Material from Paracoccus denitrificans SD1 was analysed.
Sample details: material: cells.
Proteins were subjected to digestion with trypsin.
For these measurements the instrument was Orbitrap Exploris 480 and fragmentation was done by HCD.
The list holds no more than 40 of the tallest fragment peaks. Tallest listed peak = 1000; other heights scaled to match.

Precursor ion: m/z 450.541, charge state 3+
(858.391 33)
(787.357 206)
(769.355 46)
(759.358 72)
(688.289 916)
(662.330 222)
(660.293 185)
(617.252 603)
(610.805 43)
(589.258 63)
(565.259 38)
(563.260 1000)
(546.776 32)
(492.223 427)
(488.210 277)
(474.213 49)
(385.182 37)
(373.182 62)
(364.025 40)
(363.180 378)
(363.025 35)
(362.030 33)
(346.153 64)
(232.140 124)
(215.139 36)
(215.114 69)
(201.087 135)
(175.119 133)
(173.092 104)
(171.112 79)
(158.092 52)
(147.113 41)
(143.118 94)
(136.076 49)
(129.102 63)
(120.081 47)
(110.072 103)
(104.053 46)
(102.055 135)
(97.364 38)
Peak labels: 175.119 = y(1) +R, 232.140 = y(2) +G, 363.180 = y(3) +M, 492.223 = y(4) +E, 563.260 = y(5) +A, 662.330 = y(6) +V, 373.182 = b(3) +RTD, 488.210 = b(4) +D, 617.252 = b(5) +E, 688.289 = b(6) +A, 787.357 = b(7) +V, 858.391 = b(8) +A, 158.092 = y(1)-NH3, 215.114 = y(2)-NH3, 346.153 = y(3)-NH3, 474.213 = y(4)-H2O, 589.258 = a(5), 660.293 = a(6), 759.358 = a(7), 143.118 = int(AV-CO), 171.112 = int(AV), 173.092 = int(EA-CO), 201.087 = int(EA), 102.055 = Imm-E, 104.053 = Imm-M
Top candidate: RTDDEAVAEMGR (prob. 99%)
Calculated monoisotopic mass: 1348.6041 Da; Share of listed intensity explained: 89%; Bonds covered: 9 of 11; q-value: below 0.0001; From protein: 5-dehydro-2-deoxygluconokinase (Pden_1676, A1B2M9); Stretches of unproven order: R1-D3